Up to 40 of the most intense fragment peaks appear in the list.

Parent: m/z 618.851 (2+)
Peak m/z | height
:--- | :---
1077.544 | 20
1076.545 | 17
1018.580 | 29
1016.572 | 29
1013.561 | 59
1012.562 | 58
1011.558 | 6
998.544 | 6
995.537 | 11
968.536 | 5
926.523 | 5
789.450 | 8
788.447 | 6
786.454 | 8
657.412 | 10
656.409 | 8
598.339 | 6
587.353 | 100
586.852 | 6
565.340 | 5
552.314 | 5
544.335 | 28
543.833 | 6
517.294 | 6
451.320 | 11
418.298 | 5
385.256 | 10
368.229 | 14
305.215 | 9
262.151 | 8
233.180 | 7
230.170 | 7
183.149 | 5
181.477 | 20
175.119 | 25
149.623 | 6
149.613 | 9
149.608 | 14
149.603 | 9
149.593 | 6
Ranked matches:
* [TMTpro]-M[Oxidation]ELGTPLR	90%
Molecular formula: C47[13C]7H94N12[15N]2O16S | Monoisotopic mass: 1235.6868 Da | Share of listed intensity explained: 14% | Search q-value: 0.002 | Source protein: Serine/arginine repetitive matrix protein 2 (Srrm2, Q8BTI8)
Assignments:
y1	175.119
y3-NH3	368.229
y3	385.256
whole tag	305.215
y6	656.409
b5-CH4SO	788.447
precursor-CH4SO++	586.852
b2-CH4SO	517.294

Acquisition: Species listed for the study: Homo sapiens and Mus musculus. Recorded for this sample: run type: fraction series; material: hippocampus; tmt channels: wild type and Crbn knockout mice (4 each); fraction: 10. Protein digestion was performed with trypsin. Spectra from Orbitrap Eclipse, fragmentation method HCD.